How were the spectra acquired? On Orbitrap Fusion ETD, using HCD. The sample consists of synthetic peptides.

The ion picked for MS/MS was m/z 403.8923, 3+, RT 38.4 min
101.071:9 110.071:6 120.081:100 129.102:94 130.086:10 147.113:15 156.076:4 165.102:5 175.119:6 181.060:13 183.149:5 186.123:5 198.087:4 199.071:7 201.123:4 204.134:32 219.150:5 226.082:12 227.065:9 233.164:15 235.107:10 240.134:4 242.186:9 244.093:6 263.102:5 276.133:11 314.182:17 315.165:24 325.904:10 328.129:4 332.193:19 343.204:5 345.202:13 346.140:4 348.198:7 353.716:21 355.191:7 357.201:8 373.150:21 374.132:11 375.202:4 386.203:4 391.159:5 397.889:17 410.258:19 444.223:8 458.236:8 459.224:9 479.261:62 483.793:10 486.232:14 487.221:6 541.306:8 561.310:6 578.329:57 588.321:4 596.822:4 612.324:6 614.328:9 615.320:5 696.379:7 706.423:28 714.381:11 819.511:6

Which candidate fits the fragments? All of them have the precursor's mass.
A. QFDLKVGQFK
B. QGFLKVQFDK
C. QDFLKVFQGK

Answer C: QDFLKVFQGK.

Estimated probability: 0.99
Matched peaks: 147.113 y1; 204.134 y2; 332.193 y3; 479.261 y4; 240.134 y4^2; 578.329 y5; 706.423 y6; 353.716 y6^2; 819.511 y7; 410.258 y7^2; 483.793 y8^2; 541.306 y9^2; 244.093 b2; 391.159 b3; 129.102 y1-H2O; 130.086 y1-NH3; 186.123 y2-H2O; 314.182 y3-H2O; 315.165 y3-NH3; 345.202 y6-NH3^2; 226.082 b2-H2O; 227.065 b2-NH3; 373.150 b3-H2O; 374.132 b3-NH3; 486.232 b4-H2O; 487.221 b4-NH3; 614.328 b5-H2O; 615.320 b5-NH3; 714.381 b6-NH3; 357.201 b6-H2O^2; 101.071 a1; 397.889 precursor-H2O^3; 235.107 DF-CO internal; 242.186 LK internal; 263.102 DF internal; 276.133 FQ internal; 375.202 VFQ internal; 120.081 immonium F